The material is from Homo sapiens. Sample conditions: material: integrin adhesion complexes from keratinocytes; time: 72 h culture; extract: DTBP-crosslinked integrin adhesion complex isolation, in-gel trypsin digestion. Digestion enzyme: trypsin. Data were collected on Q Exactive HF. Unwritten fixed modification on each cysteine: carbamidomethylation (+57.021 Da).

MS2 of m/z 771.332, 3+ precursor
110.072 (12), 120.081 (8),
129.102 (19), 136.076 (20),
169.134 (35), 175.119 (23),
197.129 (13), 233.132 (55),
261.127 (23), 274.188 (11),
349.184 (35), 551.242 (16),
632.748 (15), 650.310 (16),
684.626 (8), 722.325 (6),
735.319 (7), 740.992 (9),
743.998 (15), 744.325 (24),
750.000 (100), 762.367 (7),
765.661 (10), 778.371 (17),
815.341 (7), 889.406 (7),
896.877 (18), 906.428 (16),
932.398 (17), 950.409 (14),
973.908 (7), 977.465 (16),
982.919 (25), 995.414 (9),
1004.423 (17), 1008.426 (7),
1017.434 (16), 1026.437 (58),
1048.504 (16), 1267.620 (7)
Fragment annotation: y1 +R 175.119 | y3 +SS 349.184 | y5 +SD 551.242 | y6 +V 650.310 | y7 +Q 778.371 | y8 +Q 906.428 | y9 +A 977.465 | y10 +A 1048.504 | y15(2+) 815.341 | y16(2+) +Y 896.877 | y17(2+) +A 932.398 | y18(2+) +T 982.919 | y19(2+) +S 1026.437 | y19(3+) 684.626 | b2 +M[+15.9949]L 261.127 | y8-17 889.406 | y18-18(2+) 973.908 | y19-18(2+) 1017.434 | b2-64 197.129 | a2 233.132 | parent-64(3+) 750.000 | parent-17(3+) 765.661 | immonium Y 136.076
Match: M[+15.9949]LSTAYEQSAQAAQQVSDSSR with a calcium ion in place of two protons (+37.947 Da) (unlocalised) (confidence 90%)
Source protein: Laminin subunit beta-3 (LAMB3, Q13751)
Position in protein: 717-737
Species: Homo sapiens